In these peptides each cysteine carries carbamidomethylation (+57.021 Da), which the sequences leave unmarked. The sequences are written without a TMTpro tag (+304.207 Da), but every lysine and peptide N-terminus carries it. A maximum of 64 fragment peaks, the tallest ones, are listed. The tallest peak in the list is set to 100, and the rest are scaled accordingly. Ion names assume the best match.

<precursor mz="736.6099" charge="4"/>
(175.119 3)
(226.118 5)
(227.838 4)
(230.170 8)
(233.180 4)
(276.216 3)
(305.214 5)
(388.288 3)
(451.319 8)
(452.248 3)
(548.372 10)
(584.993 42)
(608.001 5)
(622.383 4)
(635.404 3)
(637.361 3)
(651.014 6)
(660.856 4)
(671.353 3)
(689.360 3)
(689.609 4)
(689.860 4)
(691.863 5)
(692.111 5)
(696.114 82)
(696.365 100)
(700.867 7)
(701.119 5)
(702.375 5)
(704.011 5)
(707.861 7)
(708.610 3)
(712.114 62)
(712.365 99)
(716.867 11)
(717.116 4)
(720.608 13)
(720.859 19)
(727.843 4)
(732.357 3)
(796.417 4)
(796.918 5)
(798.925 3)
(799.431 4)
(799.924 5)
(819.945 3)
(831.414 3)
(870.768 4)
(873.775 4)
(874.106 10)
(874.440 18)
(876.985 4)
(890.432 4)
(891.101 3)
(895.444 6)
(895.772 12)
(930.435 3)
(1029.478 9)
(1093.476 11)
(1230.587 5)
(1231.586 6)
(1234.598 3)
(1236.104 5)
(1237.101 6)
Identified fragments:
y(1)+ +K: 451.319
y(2)+ +P: 548.372
y(3)+ +S: 635.404
y(8)++: 637.361
y(12)++: 876.985
y(12)+++: 584.993
b(1)+ +M(+15.99): 452.248
y(11)-NH3++: 819.945
b(4)-CH4SO+: 702.375
b(5)-CH4SO+: 831.414
b(7)-H3PO4+: 1093.476
precursor-H3PO4++++: 712.114
precursor-CH4SO++++: 720.608
precursor-NH3++++: 732.357
whole tag: 305.214
precursor-H3PO4++++ M+1: 712.365
precursor-CH4SO++++ M+1: 720.859
Candidate: M(+15.99)GQEEES(+79.97)PPREERPQQSPK - strong, 90%
Calculated mass: 2942.4090 Da | Precursor mass error: +0.5 ppm | Share of listed intensity explained: 41% | Bond coverage: 6 of 18 | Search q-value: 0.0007 | Source protein: Tetratricopeptide repeat protein 31 (TTC31, Q49AM3) | Position in protein: 272-290 | Species: Homo sapiens | Measured neutral mass: 2942.410 Da

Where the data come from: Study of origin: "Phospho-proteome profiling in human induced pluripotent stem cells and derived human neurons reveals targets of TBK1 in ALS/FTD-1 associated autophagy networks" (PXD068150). The biological source of the sample is Homo sapiens. Conditions of this sample: method: TMTpro 18-plex, Orbitrap HCD MS2. Digestion of the proteins employed trypsin. Peptide fragmentation: HCD.